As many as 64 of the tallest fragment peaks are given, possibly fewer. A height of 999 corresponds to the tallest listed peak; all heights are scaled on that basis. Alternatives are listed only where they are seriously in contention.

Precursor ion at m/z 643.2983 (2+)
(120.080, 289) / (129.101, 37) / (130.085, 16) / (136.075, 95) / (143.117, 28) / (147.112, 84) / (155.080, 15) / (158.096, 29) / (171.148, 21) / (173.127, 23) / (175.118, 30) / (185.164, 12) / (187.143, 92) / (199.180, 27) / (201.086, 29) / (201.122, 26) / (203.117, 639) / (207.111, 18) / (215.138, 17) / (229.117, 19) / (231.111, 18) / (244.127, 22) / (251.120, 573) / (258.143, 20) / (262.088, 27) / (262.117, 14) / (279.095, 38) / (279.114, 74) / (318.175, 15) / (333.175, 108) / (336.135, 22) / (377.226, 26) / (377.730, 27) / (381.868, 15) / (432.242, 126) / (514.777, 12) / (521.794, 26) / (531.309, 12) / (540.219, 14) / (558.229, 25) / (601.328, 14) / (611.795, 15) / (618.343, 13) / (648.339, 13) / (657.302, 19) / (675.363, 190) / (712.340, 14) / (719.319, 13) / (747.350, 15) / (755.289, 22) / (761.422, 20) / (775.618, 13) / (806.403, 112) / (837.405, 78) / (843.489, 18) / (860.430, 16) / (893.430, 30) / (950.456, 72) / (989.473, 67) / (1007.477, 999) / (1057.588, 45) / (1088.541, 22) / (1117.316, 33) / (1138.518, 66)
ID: FMGGSMGSVVGEK
Est. probability: 0.99
Chemical formula: C54H88N14O18S2; Theoretical neutral mass: 1284.5842 Da; Mass error: -1.7 ppm; Bonds covered: 11 of 12; Residues whose order the peaks leave open: G11-E12
Fragment assignments: 120.080 = immonium F, 129.101 = y1-H2O, 130.085 = y1-NH3, 147.112 = y1, 244.127 = GSV internal, 251.120 = a2, 258.143 = y2-H2O, 279.114 = b2, 333.175 = y3, 336.135 = b3, 432.242 = y4, 531.309 = y5, 618.343 = y6, 675.363 = y7, 806.403 = y8, 893.430 = y9, 950.456 = y10, 989.473 = y11-H2O, 1007.477 = y11, 1138.518 = y12

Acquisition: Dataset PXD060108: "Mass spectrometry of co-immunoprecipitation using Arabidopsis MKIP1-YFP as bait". The sample is from Arabidopsis thaliana. Experimental condition: strain: Col-0; extract: anti-YFP co-immunoprecipitate. The proteins were cleaved with trypsin. The measurements were made on Q Exactive. Peaks come from MaxQuant's processed lists, in which most multiply charged fragments are given as 1+.